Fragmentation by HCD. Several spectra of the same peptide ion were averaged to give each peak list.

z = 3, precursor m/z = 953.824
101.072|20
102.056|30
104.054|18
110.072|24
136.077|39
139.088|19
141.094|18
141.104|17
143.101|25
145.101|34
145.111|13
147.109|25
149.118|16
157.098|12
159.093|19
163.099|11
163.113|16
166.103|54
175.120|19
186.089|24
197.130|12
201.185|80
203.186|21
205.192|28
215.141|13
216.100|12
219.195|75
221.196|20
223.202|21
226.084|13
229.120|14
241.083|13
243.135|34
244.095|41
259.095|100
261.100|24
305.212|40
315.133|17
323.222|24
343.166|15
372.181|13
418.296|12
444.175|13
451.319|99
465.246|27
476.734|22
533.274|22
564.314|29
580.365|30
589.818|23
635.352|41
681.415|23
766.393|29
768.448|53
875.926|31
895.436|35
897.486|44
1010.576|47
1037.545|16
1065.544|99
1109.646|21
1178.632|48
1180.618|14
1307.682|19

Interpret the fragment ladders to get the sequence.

Precursor: m/z 953.824; charge: 3+; neutral mass: 2858.450 Da.

Stepping through the y ions from the C-terminus, beginning from water plus a proton (19.018):
y1 451.319: +432.301 = K(+304.21)
y2 580.365: +129.046 = E
y3 681.415: +101.050 = T
y4 768.448: +87.033 = S
y5 897.486: +129.038 = E
y6 1010.576: +113.090 = L/I
y7 1109.646: +99.070 = V
From the final y ion to the full peptide (MH+): 1749.81 = an unresolved gap

The b-ion series, read from the N-terminus, with a start of 1.007 (one proton):
b? 465.246: +464.239 = perhaps C + G, after taking off the terminal +304.21 (order unknown)
b? 564.314: +99.068 = V
b? 635.352: +71.038 = A
b? 766.393: +131.041 = M
b? 895.436: +129.043 = E
b? 1065.544: +170.108 = perhaps A + V, or G + L/I (order unknown)
b? 1178.632: +113.088 = L/I
b? 1307.682: +129.050 = E

From b 1307.682, y 1109.646 and the neutral mass: 443.14 = an unresolved gap

The steps fix <gap 464.239>VAME<gap 170.108>LE<gap 443.14>VLESTEK[iTRAQ8plex], where a mass stands for residues that they leave open. Leu and Ile weigh the same, so both are written L.

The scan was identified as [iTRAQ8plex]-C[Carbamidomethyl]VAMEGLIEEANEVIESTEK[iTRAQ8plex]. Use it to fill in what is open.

The gap of 464.239 is [iTRAQ8plex]-C[Carbamidomethyl], calculated 464.236.
The gap of 170.108 is GL, calculated 170.106.
The gap of 443.14 is EANE, calculated 443.165.
Peptide mass: 2858.450 Da (calculated).

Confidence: 0.99
Explained peaks: 451.319: y1; 1065.544: b7; 768.448: y4; 1178.632: b8; 1010.576: y6; 897.486: y5; 635.352: b3; 305.212: cleaved tag; 895.436: b5; 102.056: imm. E; 580.365: y2; 564.314: b2; 766.393: b4; 465.246: b1; 681.415: y3; 1109.646: y7; 1307.682: b9; 104.054: imm. M; 315.133: int EAN; 1037.545: a7; 343.166: int NEV; 444.175: int EEAN; 372.181: int IEE